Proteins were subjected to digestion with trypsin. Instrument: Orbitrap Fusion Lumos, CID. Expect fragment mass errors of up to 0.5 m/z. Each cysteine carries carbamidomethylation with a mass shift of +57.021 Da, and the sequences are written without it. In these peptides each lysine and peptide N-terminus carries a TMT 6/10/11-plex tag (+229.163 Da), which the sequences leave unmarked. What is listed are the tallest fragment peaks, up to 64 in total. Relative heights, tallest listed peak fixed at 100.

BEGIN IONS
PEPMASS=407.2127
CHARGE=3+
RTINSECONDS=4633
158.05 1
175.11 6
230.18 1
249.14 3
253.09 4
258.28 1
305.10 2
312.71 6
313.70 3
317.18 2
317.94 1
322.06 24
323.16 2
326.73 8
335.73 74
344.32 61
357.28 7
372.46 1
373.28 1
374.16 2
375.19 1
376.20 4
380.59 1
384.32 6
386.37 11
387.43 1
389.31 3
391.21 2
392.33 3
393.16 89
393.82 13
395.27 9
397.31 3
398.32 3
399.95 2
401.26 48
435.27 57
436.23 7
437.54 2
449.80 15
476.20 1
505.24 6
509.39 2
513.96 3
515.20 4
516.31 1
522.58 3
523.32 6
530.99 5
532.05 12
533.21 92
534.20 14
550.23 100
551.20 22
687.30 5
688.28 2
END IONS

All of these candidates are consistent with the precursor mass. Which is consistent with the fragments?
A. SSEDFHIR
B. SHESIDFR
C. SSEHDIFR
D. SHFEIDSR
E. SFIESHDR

Answer: C

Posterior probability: 99%
Peak assignments: 175.11 = y1; 322.06 = y2; 435.27 = y3; 550.23 = y4; 687.30 = y5; 344.32 = y5^2; 317.18 = b1; 533.21 = b3; 335.73 = b4^2; 393.16 = b5^2; 449.80 = b6^2; 523.32 = b7^2; 305.10 = y2-17; 515.20 = b3-18; 326.73 = b4-18^2; 376.20 = a2; 505.24 = a3; 401.26 = p-18^3; 436.23 = y3 isotope; 516.31 = b3-18 isotope; 534.20 = b3 isotope; 551.20 = y4 isotope; 688.28 = y5 isotope